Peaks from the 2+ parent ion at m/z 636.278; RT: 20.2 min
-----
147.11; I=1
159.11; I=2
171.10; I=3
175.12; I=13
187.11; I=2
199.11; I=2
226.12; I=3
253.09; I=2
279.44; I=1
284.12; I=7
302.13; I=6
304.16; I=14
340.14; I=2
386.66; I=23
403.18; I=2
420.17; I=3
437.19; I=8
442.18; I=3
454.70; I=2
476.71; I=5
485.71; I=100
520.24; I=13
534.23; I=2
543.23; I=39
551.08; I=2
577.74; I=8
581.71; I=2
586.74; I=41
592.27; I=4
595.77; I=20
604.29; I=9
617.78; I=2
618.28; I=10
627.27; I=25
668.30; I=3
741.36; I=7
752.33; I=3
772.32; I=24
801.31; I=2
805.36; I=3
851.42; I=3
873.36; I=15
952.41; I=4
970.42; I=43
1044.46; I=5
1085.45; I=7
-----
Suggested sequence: VSDPTHDSEER (prob. 0.99)
Mods: none
Theoretical neutral mass: 1270.5426 Da
Explained intensity: 82%
Cleavages seen: 8 of 10
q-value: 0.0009
Measured neutral mass: 1270.541 Da
Order taken from the database: H6-D7, S8-E9
Peak assignments:
-----
147.11; I=1 (n/a)
159.11; I=2 (a2)
171.10; I=3 (n/a)
175.12; I=13 (y1)
187.11; I=2 (b2)
199.11; I=2 (int. PT)
226.12; I=3 (n/a)
253.09; I=2 (int. HD)
279.44; I=1 (n/a)
284.12; I=7 (b3-H2O)
302.13; I=6 (b3)
304.16; I=14 (y2)
340.14; I=2 (n/a)
386.66; I=23 (y6²⁺)
403.18; I=2 (n/a)
420.17; I=3 (n/a)
437.19; I=8 (y7²⁺)
442.18; I=3 (n/a)
454.70; I=2 (n/a)
476.71; I=5 (y8-H2O²⁺)
485.71; I=100 (y8²⁺)
520.24; I=13 (y4)
534.23; I=2 (y9-H2O²⁺)
543.23; I=39 (y9²⁺)
551.08; I=2 (n/a)
577.74; I=8 (y10-H2O²⁺)
581.71; I=2 (n/a)
586.74; I=41 (y10²⁺)
592.27; I=4 (n/a)
595.77; I=20 (n/a)
604.29; I=9 (n/a)
617.78; I=2 (n/a)
618.28; I=10 (n/a)
627.27; I=25 (p-H2O²⁺)
668.30; I=3 (n/a)
741.36; I=7 (n/a)
752.33; I=3 (b7)
772.32; I=24 (y6)
801.31; I=2 (n/a)
805.36; I=3 (n/a)
851.42; I=3 (n/a)
873.36; I=15 (y7)
952.41; I=4 (y8-H2O)
970.42; I=43 (y8)
1044.46; I=5 (n/a)
1085.45; I=7 (y9)
-----

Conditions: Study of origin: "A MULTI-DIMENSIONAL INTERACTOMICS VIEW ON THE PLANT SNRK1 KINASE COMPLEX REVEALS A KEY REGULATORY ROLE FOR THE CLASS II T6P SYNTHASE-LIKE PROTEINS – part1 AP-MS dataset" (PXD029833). The sample was sourced from Arabidopsis thaliana. The enzyme used for digestion was trypsin.